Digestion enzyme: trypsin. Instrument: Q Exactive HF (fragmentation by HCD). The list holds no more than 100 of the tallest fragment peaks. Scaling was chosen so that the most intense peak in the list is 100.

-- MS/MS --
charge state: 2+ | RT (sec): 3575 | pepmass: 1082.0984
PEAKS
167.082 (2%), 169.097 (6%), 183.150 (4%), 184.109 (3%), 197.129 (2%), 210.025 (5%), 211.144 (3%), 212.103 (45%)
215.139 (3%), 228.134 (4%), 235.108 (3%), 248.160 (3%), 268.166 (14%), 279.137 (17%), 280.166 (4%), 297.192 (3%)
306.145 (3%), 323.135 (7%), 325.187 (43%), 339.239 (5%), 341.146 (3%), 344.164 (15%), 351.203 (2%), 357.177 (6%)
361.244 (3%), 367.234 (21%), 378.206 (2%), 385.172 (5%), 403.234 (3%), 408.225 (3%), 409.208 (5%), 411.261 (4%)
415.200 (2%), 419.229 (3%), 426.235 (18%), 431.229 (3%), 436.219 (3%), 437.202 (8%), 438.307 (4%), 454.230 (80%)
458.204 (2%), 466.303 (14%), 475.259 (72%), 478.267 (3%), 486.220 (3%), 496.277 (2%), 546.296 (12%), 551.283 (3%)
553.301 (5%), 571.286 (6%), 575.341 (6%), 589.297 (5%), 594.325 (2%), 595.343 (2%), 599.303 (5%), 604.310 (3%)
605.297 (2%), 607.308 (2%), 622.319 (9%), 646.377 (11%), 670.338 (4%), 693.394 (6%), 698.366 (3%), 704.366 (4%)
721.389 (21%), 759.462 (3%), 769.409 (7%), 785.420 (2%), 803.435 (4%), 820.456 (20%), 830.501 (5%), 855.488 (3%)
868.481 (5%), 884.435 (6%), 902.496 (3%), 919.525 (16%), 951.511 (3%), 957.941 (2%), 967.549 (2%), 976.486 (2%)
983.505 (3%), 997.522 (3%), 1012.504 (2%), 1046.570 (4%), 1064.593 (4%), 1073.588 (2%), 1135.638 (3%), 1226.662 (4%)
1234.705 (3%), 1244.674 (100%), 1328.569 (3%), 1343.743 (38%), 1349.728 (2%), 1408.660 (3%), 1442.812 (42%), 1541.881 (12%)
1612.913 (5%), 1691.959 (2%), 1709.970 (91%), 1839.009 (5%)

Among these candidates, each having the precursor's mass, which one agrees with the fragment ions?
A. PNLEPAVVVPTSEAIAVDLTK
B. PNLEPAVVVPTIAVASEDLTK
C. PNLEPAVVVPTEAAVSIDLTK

PNLEPAVVVPTSEAIAVDLTK (A). Counting the matched b and y ions gives 23 for A, 19 for B and 19 for C.

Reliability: 0.99
Annotated peaks:
248.160: y2
361.244: y3
575.341: y5
646.377: y6
759.462: y7
830.501: y8
1046.570: y10
1244.674: y12
1343.743: y13
1442.812: y14
1541.881: y15
1612.913: y16
1709.970: y17
855.488: y17^2+
1839.009: y18
212.103: b2
325.187: b3
454.230: b4
551.283: b5
622.319: b6
721.389: b7
820.456: b8
919.525: b9
1226.662: y12-H2O
1691.959: y17-H2O
967.549: y19-H2O^2+
436.219: b4-H2O
437.202: b4-NH3
604.310: b6-H2O
605.297: b6-NH3
704.366: b7-NH3
803.435: b8-NH3
902.496: b9-NH3
184.109: a2
297.192: a3
426.235: a4
594.325: a6
693.394: a7
1073.588: precursor-NH3^2+
169.097: internal PA
197.129: internal VP
215.139: internal LT
228.134: internal NL
268.166: internal PAV
357.177: internal NLE
367.234: internal PAVV
466.303: internal PAVVV
486.220: internal PTSEA
599.303: internal PTSEAI